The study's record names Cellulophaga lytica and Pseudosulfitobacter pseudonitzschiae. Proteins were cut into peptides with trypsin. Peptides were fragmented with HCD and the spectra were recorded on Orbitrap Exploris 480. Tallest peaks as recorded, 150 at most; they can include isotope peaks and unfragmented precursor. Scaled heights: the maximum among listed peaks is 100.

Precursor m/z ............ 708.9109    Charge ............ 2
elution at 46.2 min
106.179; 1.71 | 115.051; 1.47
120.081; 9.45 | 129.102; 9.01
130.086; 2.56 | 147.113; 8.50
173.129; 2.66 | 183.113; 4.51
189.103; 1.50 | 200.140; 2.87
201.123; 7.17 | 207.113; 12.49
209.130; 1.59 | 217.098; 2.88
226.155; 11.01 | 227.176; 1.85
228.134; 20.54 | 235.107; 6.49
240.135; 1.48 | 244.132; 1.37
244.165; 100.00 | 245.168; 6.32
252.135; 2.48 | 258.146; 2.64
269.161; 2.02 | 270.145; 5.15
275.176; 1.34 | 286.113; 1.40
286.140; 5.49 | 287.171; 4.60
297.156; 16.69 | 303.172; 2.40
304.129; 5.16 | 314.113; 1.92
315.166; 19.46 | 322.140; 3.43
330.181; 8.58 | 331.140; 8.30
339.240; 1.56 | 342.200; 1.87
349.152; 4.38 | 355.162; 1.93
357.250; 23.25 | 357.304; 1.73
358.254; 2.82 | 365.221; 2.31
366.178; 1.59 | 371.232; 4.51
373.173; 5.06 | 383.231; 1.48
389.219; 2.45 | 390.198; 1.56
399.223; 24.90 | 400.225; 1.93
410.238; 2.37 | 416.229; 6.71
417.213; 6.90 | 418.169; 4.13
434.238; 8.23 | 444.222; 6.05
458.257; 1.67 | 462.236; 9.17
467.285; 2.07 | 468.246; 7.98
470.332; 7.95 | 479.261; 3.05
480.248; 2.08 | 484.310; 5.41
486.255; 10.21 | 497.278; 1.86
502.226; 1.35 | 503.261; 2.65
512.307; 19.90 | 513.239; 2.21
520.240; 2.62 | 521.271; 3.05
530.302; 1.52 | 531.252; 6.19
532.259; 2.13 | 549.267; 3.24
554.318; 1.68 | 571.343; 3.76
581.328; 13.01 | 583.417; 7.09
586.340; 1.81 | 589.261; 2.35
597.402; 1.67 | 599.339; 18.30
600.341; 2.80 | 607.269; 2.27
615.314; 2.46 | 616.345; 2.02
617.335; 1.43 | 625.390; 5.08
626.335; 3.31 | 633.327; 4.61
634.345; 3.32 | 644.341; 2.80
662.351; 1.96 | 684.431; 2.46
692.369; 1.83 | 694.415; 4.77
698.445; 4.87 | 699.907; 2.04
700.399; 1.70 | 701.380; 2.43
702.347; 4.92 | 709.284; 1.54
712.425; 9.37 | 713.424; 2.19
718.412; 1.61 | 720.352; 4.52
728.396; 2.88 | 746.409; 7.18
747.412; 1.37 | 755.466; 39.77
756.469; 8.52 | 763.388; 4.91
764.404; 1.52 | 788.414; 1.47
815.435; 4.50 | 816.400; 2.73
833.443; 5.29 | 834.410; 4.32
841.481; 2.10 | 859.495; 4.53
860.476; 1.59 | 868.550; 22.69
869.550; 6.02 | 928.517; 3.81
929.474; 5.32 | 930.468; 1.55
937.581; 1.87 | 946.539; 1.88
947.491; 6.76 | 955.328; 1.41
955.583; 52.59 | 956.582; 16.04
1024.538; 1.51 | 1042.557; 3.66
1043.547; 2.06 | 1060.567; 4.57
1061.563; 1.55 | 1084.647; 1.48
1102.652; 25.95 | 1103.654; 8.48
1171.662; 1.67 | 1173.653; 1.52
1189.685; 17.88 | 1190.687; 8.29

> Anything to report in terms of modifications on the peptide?
No, none.

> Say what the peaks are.
147.113 [y1 +K]; 244.165 [y2 +P]; 357.250 [y3 +I]; 470.332 [y4 +I]; 583.417 [y5 +I]; 698.445 [y6 +D]; 755.466 [y7 +G]; 868.550 [y8 +L]; 955.583 [y9 +S]; 1102.652 [y10 +F]; 1189.685 [y11 +S]; 115.051 [b2 +GG]; 228.134 [b3 +L]; 315.166 [b4 +S]; 462.236 [b5 +F]; 549.267 [b6 +S]; 662.351 [b7 +L]; 947.491 [b10 +GDI]; 1060.567 [b11 +I]; 1173.653 [b12 +I]; 129.102 [y1-H2O]; 130.086 [y1-NH3]; 226.155 [y2-H2O]; 339.240 [y3-H2O]; 937.581 [y9-H2O]; 1084.647 [y10-H2O]; 1171.662 [y11-H2O]; 586.340 [y11-H2O^2]; 297.156 [b4-H2O]; 444.222 [b5-H2O]; 531.252 [b6-H2O]; 644.341 [b7-H2O]; 929.474 [b10-H2O]; 1042.557 [b11-H2O]; 200.140 [a3]; 287.171 [a4]; 434.238 [a5]; 521.271 [a6]; 699.907 [prec-H2O^2]; 700.399 [prec-NH3^2]; 173.129 [internal LS-CO]; 183.113 [internal LS-H2O]; 201.123 [internal LS]; 207.113 [internal SF-CO]; 217.098 [internal SF-H2O]; 227.176 [internal II]; 235.107 [internal SF]; 240.135 [internal GLS-H2O]; 258.146 [internal GLS]; 286.140 [internal LGD]; 304.129 [internal SFS-H2O]; 322.140 [internal SFS]; 342.200 [internal DII]; 373.173 [internal SLGD]; 399.223 [internal LGDI]; 120.081 [imm F]; 245.168 [y2 M+1]; 358.254 [y3 M+1]; 400.225 [internal LGDI M+1]; 532.259 [b6-H2O M+1]; 756.469 [y7 M+1]; 869.550 [y8 M+1]; 956.582 [y9 M+1]; 1061.563 [b11 M+1]; 1103.654 [y10 M+1]; 1190.687 [y11 M+1]

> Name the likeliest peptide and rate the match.
GGLSFSLGDIIIPK (prob. 99%)

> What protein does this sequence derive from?
DNA-directed RNA polymerase subunit beta' (rpoC, F0RA29, Cellulophaga lytica), residues 651 to 664.